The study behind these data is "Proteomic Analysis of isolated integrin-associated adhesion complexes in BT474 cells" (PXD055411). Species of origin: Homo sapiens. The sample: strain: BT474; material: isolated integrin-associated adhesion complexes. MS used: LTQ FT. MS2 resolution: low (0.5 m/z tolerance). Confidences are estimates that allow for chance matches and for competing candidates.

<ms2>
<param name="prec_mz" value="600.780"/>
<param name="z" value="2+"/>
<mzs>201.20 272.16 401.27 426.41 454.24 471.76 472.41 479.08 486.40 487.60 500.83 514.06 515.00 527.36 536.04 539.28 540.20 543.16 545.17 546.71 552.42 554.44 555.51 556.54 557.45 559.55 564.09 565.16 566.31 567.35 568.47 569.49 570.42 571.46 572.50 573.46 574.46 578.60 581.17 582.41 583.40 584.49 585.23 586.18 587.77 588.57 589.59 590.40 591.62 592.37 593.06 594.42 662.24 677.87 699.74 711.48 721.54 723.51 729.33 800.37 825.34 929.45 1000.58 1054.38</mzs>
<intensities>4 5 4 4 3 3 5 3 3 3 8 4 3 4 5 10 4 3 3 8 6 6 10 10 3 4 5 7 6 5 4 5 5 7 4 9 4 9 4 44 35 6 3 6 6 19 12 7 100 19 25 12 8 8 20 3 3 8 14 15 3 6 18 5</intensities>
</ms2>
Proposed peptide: EAAEVT(+79.97)K(+15.99)QTK - 75%; or EAAEVTK(+15.99)QT(+79.97)K - 10%
Precursor neutral mass: 1199.545 Da
Fragment assignments (top candidate):
201.20 b2
272.16 b3
401.27 b4
500.83 y8++
591.62 prec-H2O++
800.37 y6
825.34 b7
929.45 y7
1000.58 y8